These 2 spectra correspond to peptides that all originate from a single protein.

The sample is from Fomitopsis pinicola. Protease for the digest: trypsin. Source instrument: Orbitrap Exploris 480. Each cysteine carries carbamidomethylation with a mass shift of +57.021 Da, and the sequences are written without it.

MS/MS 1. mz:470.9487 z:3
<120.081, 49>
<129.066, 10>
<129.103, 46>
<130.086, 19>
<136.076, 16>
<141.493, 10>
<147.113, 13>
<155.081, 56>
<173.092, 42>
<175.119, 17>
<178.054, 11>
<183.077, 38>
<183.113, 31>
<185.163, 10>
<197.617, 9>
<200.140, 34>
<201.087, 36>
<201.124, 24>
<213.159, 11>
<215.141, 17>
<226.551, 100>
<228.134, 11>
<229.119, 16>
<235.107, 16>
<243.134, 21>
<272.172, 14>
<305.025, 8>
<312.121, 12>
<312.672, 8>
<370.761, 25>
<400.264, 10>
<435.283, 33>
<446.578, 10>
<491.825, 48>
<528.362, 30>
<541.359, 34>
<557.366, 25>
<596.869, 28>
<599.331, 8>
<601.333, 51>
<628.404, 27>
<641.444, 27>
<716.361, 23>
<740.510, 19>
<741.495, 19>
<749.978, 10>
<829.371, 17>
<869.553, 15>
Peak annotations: y1 +R (175.119), y2 +P (272.172), y3 +K (400.264), y4 +K (528.362), y5 +L (641.444), y6 +V (740.510), y6++ (370.761), y7 +E (869.553), y7++ (435.283), y8++ +L (491.825), y9++ +V (541.359), b2 +EA (201.087), y10-H2O++ (596.869), b2-H2O (183.077), b3-H2O (312.121), a2 (173.092)
What it could be:
- EAEVLEVLKKPR, probability 99%

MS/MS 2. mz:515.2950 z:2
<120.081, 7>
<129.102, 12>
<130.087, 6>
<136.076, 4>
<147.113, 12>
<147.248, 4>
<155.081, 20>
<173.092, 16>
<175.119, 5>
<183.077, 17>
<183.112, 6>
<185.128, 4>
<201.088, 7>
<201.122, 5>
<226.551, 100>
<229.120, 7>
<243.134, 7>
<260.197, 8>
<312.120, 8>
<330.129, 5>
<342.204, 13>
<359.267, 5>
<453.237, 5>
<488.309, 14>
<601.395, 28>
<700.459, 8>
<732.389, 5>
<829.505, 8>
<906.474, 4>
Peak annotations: y1 +K (147.113), y2 +L (260.197), y3 +V (359.267), y4 +E (488.309), y5 +L (601.395), y6 +V (700.459), y7 +E (829.505), b2 +EA (201.088), b3 +E (330.129), y1-H2O (129.102), y1-NH3 (130.087), b2-H2O (183.077), b3-H2O (312.120), a2 (173.092), internal EV-CO (201.122), internal EV (229.120), internal LE (243.134), internal EVL (342.204)
What it could be:
- EAEVLEVLK, probability 99%

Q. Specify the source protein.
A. coproporphyrinogen oxidase (FOMPIDRAFT_1025739, S8FAB7, Fomitopsis schrenkii).

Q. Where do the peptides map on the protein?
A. EAEVLEVLK (348-356), EAEVLEVLKKPR (348-359).

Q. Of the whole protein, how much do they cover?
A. covered=12; length=364 residues; coverage=3%